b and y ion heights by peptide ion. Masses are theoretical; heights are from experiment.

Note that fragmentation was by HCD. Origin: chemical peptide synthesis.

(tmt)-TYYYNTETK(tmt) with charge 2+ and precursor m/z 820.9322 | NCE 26
  331.218; 94 <b1>
  376.276; 52 <y1>
  477.323; 100 <y2>
  494.281; 76 <b2>
  606.366; 29 <y3>
  657.345; 89 <b3>
  707.414; 39 <y4>
  934.451; 40 <b5>
  984.520; 94 <y6>
  1147.583; 73 <y7>
  1164.541; 64 <b7>
  1265.589; 27 <b8>
  1310.647; 75 <y8>

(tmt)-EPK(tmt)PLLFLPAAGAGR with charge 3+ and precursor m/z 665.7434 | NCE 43
  175.119; 27 <y1>
  216.122; 1 <y5++>
  232.140; 8 <y2>
  300.167; 10 <y7++>
  303.178; 4 <y3>
  359.213; 80 <b1>
  360.199; 15 <y4>
  407.265; 37 <b3++>
  431.236; 20 <y5>
  455.792; 10 <b4++>
  456.266; 5 <b2>
  502.273; 19 <y6>
  512.334; 80 <b5++>
  568.876; 75 <b6++>
  599.326; 100 <y7>
  642.410; 46 <b7++>
  698.952; 15 <b8++>
  712.410; 18 <y8>
  770.482; 4 <y13++>
  813.523; 5 <b3>
  819.009; 16 <y14++>
  859.478; 25 <y9>
  972.562; 14 <y10>
  1023.660; 4 <b5>
  1085.647; 4 <y11>
  1136.744; 4 <b6>
  1182.699; 42 <y12>
  1283.813; 2 <b7>

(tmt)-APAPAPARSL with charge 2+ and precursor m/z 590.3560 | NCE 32
  219.134; 4 <y2>
  301.207; 100 <b1>
  356.211; 5 <y7++>
  398.260; 2 <b2>
  440.256; 2 <y9++>
  469.297; 11 <b3>
  481.293; 22 <b8++>
  524.809; 5 <b9++>
  543.325; 4 <y5>
  637.387; 17 <b5>
  711.415; 8 <y7>
  782.452; 1 <y8>
  805.477; 2 <b7>
  879.505; 41 <y9>

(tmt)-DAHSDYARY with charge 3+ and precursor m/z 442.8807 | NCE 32
  182.081; 2 <y1>
  277.150; 34 <b3++>
  320.666; 10 <b4++>
  338.182; 3 <y2>
  345.197; 46 <b1>
  378.180; 23 <b5++>
  409.219; 24 <y3>
  416.234; 100 <b2>
  456.204; 6 <y7++>
  459.711; 3 <b6++>
  491.723; 4 <y8++>
  495.230; 3 <b7++>
  553.293; 9 <b3>
  572.283; 47 <y4>
  573.281; 14 <b8++>
  687.310; 26 <y5>
  755.352; 2 <b5>
  774.342; 51 <y6>

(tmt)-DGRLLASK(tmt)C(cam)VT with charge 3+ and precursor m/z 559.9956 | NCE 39
  120.066; 17 <y1>
  219.134; 7 <y2>
  279.664; 83 <b3++>
  336.206; 11 <b4++>
  345.197; 100 <b1>
  379.165; 4 <y3>
  392.748; 14 <b5++>
  402.219; 11 <b2>
  428.266; 14 <b6++>
  471.782; 7 <b7++>
  638.884; 14 <y9++>
  650.411; 6 <b8++>
  667.395; 96 <y10++>
  671.404; 3 <b4>
  730.426; 25 <b9++>
  736.422; 14 <y4>
  784.488; 4 <b5>
  823.455; 29 <y5>
  855.525; 6 <b6>
  894.492; 25 <y6>
  942.557; 10 <b7>
  1007.576; 11 <y7>
  1120.660; 7 <y8>

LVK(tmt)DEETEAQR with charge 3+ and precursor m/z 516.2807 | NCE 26
  175.119; 8 <y1>
  213.160; 18 <b2>
  285.712; 9 <b3++>
  302.656; 3 <y5++>
  303.178; 3 <y2>
  343.226; 12 <b4++>
  374.215; 17 <y3>
  407.747; 12 <b5++>
  472.269; 5 <b6++>
  503.257; 16 <y4>
  522.792; 3 <b7++>
  570.418; 6 <b3>
  604.305; 40 <y5>
  667.841; 100 <y9++>
  685.445; 4 <b4>
  717.375; 12 <y10++>
  733.348; 41 <y6>
  862.390; 10 <y7>
  977.417; 12 <y8>

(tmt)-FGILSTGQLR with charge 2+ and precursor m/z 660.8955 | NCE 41
  175.119; 100 <y1>
  288.203; 13 <y2>
  377.239; 36 <b1>
  416.262; 5 <y3>
  434.260; 70 <b2>
  444.269; 5 <y8++>
  473.283; 16 <y4>
  547.344; 98 <b3>
  574.331; 13 <y5>
  660.428; 66 <b4>
  747.460; 36 <b5>
  774.447; 28 <y7>
  848.508; 10 <b6>
  887.531; 15 <y8>
  905.529; 17 <b7>
  944.552; 42 <y9>
  1033.588; 15 <b8>

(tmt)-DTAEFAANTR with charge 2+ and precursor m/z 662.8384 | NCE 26
  175.119; 43 <y1>
  276.167; 19 <y2>
  345.197; 85 <b1>
  390.210; 7 <y3>
  446.245; 34 <b2>
  461.247; 12 <y4>
  517.282; 19 <b3>
  532.284; 16 <y5>
  646.325; 100 <b4>
  679.352; 76 <y6>
  793.393; 38 <b5>
  808.395; 26 <y7>
  864.430; 51 <b6>
  879.432; 38 <y8>
  935.467; 68 <b7>
  980.480; 83 <y9>
  1150.558; 32 <b9>